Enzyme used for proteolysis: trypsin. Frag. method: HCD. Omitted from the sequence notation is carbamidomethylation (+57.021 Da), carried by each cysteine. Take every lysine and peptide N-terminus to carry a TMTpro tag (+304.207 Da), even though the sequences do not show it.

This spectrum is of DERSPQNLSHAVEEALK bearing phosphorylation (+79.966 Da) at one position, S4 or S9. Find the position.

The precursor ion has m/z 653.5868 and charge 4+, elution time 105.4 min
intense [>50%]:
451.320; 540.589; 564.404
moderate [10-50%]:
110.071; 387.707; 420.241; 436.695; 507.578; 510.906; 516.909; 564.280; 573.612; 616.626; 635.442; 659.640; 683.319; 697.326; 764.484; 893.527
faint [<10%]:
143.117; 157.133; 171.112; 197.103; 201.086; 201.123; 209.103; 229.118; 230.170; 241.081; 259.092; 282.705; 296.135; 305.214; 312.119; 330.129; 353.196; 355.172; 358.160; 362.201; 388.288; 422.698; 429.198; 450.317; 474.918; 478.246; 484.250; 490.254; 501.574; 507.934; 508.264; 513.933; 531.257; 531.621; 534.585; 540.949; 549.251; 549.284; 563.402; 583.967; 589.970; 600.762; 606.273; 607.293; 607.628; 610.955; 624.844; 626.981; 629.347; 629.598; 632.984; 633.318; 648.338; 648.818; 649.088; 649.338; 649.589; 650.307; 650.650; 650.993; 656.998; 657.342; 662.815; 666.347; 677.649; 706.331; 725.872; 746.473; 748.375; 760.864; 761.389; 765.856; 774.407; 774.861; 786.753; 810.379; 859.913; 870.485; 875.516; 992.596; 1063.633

Modified at S4: DERS[Phospho]PQNLSHAVEEALK. The evidence from b4++ at 436.695, b7++ at 606.273 and b8++ at 662.815 fits S4 and not S9.

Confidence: 99%
What each peak is:
mz,ion
110.071,immonium H
143.117,int. AV-CO
171.112,int. AV
201.086,int. EA
201.123,int. LS
209.103,int. HA
229.118,int. VE
241.081,int. EE-H2O
259.092,int. EE
282.705,y2++
296.135,int. SHA
305.214,cleaved tag
312.119,int. EEA-H2O
330.129,int. EEA
353.196,b3++
358.160,int. VEE
387.707,b4-H3PO4++
420.241,b1+
429.198,int. AVEE
436.695,b4++
451.320,y1+
516.909,b10+++
540.589,b11+++
549.251,b6++
549.284,b2+
564.404,y2+
573.612,b12+++
606.273,b7++
616.626,b13+++
635.442,y3+
649.088,p-H2O++++
649.338,p-NH3++++
649.589,p-NH3++++ isotope
657.342,b9-H3PO4++
659.640,b14+++
662.815,b8++
683.319,b15+++
697.326,b9-H2O++
706.331,b9++
725.872,b10-H3PO4++
746.473,y4-H2O+
761.389,b11-H3PO4++
764.484,y4+
765.856,b10-H2O++
774.407,b4-H3PO4+
774.861,b10++
810.379,b11++
859.913,b12++
870.485,y13++
875.516,y5-H2O+
893.527,y5+
992.596,y6+
1063.633,y7+